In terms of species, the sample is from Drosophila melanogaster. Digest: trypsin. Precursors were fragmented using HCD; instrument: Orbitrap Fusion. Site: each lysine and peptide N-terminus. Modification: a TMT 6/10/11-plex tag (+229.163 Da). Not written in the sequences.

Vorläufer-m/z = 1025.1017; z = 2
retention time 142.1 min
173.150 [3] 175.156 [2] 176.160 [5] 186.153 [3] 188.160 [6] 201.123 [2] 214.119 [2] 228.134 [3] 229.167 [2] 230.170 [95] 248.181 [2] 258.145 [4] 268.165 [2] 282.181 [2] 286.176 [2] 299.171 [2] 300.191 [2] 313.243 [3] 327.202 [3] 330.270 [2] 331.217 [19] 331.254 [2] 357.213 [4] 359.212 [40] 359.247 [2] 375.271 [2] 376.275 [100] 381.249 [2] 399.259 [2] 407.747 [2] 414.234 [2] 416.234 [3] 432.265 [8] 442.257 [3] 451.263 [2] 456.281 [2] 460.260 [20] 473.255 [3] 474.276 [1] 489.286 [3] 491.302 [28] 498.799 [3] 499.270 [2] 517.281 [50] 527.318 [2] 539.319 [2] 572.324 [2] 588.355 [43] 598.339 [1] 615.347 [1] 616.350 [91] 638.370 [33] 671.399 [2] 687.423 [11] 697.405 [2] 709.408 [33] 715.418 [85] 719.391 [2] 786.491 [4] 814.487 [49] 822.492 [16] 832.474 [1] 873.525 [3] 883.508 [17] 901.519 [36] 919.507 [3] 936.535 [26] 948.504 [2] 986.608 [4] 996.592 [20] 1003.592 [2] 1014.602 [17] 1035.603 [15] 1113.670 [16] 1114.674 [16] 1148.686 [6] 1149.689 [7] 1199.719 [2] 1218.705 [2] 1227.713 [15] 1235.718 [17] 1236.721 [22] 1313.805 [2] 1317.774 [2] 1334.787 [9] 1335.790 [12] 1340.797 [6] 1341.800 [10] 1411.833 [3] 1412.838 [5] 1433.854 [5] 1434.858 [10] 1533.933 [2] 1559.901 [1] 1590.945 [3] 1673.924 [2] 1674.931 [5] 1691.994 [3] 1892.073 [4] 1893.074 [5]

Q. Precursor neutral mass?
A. 2048.189 Da, from (m/z − 1.00728) × 2.

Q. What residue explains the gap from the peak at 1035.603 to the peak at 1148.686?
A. The separation is 113.083, consistent with leucine or isoleucine (L/I) at residue mass 113.084.

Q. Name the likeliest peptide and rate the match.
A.
#1 ETGVVVSLVNLAFDK, probability 99%

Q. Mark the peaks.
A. 376.275: y1+; 491.302: y2+; 638.370: y3+; 709.408: y4+; 822.492: y5+; 936.535: y6+; 1035.603: y7+; 1148.686: y8+; 1235.718: y9+; 1334.787: y10+; 1433.854: y11+; 359.212: b1+; 460.260: b2+; 517.281: b3+; 616.350: b4+; 715.418: b5+; 814.487: b6+; 901.519: b7+; 1014.602: b8+; 1113.670: b9+; 1227.713: b10+; 1340.797: b11+; 1411.833: b12+; 1673.924: b14+; 359.247: y1-NH3+; 474.276: y2-NH3+; 919.507: y6-NH3+; 499.270: b3-H2O+; 598.339: b4-H2O+; 697.405: b5-H2O+; 883.508: b7-H2O+; 996.592: b8-H2O+; 331.217: a1+; 432.265: a2+; 489.286: a3+; 588.355: a4+; 687.423: a5+; 786.491: a6+; 873.525: a7+; 986.608: a8+; 1199.719: a10+; 201.123: int(SL); 214.119: int(VN); 228.134: int(NL); 258.145: int(TGV); 268.165: int(VVS-H2O); 282.181: int(VSL-H2O); 286.176: int(VVS); 299.171: int(NLA); 300.191: int(VSL); 327.202: int(LVN); 357.213: int(TGVV); 399.259: int(VVSL); 414.234: int(SLVN); 230.170: tag ion; 1114.674: b9+ M+1; 1149.689: y8+ M+1; 1236.721: y9+ M+1; 1335.790: y10+ M+1; 1341.800: b11+ M+1; 1412.838: b12+ M+1